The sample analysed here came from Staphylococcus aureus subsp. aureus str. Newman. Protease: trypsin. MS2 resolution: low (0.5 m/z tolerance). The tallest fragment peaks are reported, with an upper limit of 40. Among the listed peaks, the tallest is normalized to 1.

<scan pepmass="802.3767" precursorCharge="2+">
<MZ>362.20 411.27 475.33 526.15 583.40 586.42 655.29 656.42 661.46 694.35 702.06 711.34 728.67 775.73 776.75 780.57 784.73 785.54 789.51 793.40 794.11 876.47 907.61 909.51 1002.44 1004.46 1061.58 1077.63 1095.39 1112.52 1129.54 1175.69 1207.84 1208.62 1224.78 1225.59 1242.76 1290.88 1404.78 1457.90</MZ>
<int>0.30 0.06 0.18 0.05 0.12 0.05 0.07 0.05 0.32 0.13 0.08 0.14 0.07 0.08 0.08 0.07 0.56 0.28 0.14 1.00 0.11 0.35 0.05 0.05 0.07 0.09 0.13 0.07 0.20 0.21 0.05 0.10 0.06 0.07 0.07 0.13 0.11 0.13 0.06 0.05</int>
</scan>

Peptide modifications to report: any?
No, none to report.

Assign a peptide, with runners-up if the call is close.
  QANDNGQSQWITNK (0.99)

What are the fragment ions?
362.20 → y_3
475.33 → y_4
661.46 → y_5
789.51 → y_6
876.47 → y_7
1004.46 → y_8
1061.58 → y_9
1175.69 → y_10
1404.78 → y_12
1129.54 → b_10
1242.76 → b_11
411.27 → b_4-H2O
526.15 → b_5-NH3
583.40 → b_6-NH3
711.34 → b_7-NH3
1112.52 → b_10-NH3
1225.59 → b_11-NH3
793.40 → precursor-H2O^2+

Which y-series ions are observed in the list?
y3, y4, y5, y6, y7, y8, y9, y10 and y12.

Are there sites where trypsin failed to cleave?
No.

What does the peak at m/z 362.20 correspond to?
The signal at m/z 362.20 corresponds to y_3, namely the last 3 residues (TNK), charge 1+.

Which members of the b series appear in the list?
b10 and b11.